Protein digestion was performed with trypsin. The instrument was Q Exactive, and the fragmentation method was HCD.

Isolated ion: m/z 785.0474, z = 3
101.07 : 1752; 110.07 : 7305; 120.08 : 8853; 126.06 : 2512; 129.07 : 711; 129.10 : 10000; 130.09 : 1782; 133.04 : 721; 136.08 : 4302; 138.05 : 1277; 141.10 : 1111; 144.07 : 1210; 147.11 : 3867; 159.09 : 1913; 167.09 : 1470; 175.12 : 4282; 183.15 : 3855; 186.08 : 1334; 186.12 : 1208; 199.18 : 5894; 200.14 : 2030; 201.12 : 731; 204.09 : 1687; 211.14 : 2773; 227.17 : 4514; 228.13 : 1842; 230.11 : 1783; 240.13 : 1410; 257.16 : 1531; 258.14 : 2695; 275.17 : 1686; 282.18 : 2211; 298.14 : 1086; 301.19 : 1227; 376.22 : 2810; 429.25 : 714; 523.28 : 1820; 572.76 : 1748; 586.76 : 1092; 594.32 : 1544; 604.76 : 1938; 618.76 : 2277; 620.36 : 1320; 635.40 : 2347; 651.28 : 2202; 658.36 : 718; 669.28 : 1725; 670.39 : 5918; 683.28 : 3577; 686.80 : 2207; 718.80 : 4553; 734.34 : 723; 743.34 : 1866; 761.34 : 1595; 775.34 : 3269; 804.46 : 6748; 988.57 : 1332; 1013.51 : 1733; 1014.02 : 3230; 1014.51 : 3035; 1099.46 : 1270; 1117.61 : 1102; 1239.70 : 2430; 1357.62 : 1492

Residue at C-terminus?
Lysine [K].

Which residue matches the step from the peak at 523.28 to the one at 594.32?
Gap 71.04: alanine (A), residue mass 71.04.

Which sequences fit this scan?
KGDTFSC[Carbamidomethyl]M[Oxidation]VGHEALPLAFTQK, very strong, 99%

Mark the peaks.
immonium Q = 101.07, immonium H = 110.07, immonium F = 120.08, y1-H2O = 129.10, y1-NH3 = 130.09, immonium C(cam) = 133.04, y1 = 147.11, b2 = 186.12, y2-H2O = 257.16, y2-NH3 = 258.14, y2 = 275.17, int ALP = 282.18, y3 = 376.22, int PLAF = 429.25, y4 = 523.28, y5 = 594.32, b11++ = 618.76, int PLAFTQ = 658.36, b12++ = 683.28, b13++ = 718.80, b14++ = 775.34, y7 = 804.46, y9 = 988.57, b10 = 1099.46, y10 = 1117.61

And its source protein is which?
Immunoglobulin heavy constant alpha 1 (IGHA1, P01876, Homo sapiens), residues 307 to 327.